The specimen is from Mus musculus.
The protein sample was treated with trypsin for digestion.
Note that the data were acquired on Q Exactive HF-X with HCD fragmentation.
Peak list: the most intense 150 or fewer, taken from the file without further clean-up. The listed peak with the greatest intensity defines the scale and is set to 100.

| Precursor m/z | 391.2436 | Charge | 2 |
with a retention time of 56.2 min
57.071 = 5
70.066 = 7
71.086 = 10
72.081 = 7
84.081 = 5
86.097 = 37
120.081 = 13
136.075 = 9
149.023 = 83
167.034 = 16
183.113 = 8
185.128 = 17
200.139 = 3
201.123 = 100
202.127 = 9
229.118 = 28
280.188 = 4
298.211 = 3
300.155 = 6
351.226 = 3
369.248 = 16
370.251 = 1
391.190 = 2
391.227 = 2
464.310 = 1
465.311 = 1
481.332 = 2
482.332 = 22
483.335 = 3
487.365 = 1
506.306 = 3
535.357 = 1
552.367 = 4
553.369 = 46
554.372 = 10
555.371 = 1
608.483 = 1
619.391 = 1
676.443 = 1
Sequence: DLALAIR(+10.01)
Confidence: 50%
Also possible: DLALALR(+10.01) (confidence 50%)
Measured neutral mass: 780.473 Da
Identified fragments for the leading candidate: 86.097 [imm(L/I)] | 185.128 [y1] | 201.123 [a2] | 202.127 [a2 iso1] | 229.118 [b2] | 298.211 [y2] | 300.155 [b3] | 369.248 [y3] | 370.251 [y3 iso1] | 482.332 [y4] | 483.335 [y4 iso1] | 553.369 [y5] | 554.372 [y5 iso1] | 555.371 [y5 iso2]